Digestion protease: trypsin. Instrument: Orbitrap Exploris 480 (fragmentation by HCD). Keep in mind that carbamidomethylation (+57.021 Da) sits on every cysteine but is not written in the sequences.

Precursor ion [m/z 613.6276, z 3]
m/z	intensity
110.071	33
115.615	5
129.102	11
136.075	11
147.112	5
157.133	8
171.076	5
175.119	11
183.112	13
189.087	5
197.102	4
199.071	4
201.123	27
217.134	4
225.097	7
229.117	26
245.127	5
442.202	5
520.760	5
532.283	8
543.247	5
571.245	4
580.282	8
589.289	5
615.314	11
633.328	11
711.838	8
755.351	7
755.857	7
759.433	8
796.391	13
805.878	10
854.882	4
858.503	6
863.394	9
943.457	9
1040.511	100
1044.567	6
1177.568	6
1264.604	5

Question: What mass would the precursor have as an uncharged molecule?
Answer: First m/z − 1.00728, then × 3: 1837.861 Da.

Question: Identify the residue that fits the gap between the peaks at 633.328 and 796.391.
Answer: The observed gap, 163.063, agrees with the residue mass of tyrosine (Y), 163.063.

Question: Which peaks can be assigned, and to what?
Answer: [(175.119, "y1"), (532.283, "y5"), (633.328, "y6"), (796.391, "y7"), (943.457, "y8"), (1040.511, "y9"), (520.760, "y9(2+)"), (1177.568, "y10"), (589.289, "y10(2+)"), (1264.604, "y11"), (711.838, "y13(2+)"), (755.351, "y14(2+)"), (805.878, "y15(2+)"), (863.394, "y16(2+)"), (229.117, "b2"), (615.314, "y6-H2O"), (580.282, "y10-H2O(2+)"), (854.882, "y16-NH3(2+)"), (201.123, "a2"), (171.076, "int(TS-H2O)"), (189.087, "int(TS)"), (197.102, "int(SH-CO)"), (217.134, "int(PF-CO)"), (225.097, "int(SH)"), (245.127, "int(PF)"), (110.071, "immonium H"), (136.075, "immonium Y"), (755.857, "y14(2+) isotope")]

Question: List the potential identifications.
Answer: LDTSSASHPFYTGAQTR (confidence 99%)